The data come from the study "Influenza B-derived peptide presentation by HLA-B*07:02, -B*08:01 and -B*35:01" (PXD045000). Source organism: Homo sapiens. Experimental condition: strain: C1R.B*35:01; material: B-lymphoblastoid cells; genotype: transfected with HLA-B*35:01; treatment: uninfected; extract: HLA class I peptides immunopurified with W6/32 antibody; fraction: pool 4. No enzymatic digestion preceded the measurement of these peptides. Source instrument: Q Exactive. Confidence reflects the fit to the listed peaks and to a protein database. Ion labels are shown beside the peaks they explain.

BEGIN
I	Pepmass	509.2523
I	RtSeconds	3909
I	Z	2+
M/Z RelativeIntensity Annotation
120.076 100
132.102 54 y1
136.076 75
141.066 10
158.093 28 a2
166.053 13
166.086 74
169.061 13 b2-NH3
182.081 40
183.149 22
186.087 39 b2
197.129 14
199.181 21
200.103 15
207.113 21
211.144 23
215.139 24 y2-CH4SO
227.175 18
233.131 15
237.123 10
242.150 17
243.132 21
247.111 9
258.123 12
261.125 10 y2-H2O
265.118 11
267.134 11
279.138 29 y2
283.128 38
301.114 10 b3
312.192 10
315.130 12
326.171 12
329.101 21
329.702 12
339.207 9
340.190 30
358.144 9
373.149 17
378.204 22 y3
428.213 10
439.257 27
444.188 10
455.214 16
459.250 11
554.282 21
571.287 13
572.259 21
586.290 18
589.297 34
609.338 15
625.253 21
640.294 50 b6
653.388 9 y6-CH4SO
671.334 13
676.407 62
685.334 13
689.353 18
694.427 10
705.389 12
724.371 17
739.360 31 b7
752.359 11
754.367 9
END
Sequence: NADPLEVM(+15.99)L
Estimated probability: 0.99
Elemental formula: C43H72N10O16S | Calculated monoisotopic mass: 1016.4848 Da | Matched intensity: 23% | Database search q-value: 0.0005 | Protein: WD and tetratricopeptide repeats protein 1 (WDTC1, Q8N5D0) | Taxon: Homo sapiens | Measured neutral mass: 1016.490 Da | Order not fixed by the main ion series: N1-A2, P4-E6